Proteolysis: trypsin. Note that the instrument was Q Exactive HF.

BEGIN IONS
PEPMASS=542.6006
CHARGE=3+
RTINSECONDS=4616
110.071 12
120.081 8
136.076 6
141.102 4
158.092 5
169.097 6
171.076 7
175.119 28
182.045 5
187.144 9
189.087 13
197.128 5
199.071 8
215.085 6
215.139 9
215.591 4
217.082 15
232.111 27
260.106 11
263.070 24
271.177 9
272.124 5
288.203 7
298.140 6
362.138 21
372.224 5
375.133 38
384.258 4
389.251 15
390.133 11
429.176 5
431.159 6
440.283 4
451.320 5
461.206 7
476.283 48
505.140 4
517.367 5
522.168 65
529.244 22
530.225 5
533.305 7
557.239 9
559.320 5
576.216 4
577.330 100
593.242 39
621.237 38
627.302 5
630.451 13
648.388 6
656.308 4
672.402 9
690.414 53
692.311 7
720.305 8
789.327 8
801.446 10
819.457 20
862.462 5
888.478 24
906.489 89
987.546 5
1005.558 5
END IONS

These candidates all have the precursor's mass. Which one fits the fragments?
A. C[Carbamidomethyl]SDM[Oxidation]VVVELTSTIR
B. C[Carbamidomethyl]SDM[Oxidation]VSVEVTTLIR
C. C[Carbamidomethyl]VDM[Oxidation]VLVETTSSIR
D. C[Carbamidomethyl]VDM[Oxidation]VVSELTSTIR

Candidate D. The number of matched b and y ions is 7 for A, 2 for B, 7 for C and 14 for D.

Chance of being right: 0.99
Peaks accounted for: 577.330 (y5); 906.489 (y8); 522.168 (b4); 690.414 (y6); 476.283 (y4); 593.242 (a5); 621.237 (b5); 375.133 (b3); 175.119 (y1); 232.111 (a2); 263.070 (DM[Oxidation] internal); 888.478 (y8-H2O); 362.138 (VDM[Oxidation] internal); 819.457 (y7); 217.082 (SE internal); 389.251 (y3); 189.087 (TS internal); 260.106 (b2); 801.446 (y7-H2O); 557.239 (b5-CH4SO); 215.139 (LT internal); 672.402 (y6-H2O); 271.177 (y2-NH3); 187.144 (LT-CO internal); 720.305 (b6); 199.071 (SE-H2O internal); 789.327 (b7-H2O); 171.076 (TS-H2O internal); 461.206 (VDM[Oxidation]V internal); 288.203 (y2); 692.311 (a6); 1005.558 (y9); 559.320 (y5-H2O); 987.546 (y9-H2O); 197.128 (LT-H2O internal); 158.092 (y1-NH3); 372.224 (y3-NH3); 656.308 (b6-CH4SO)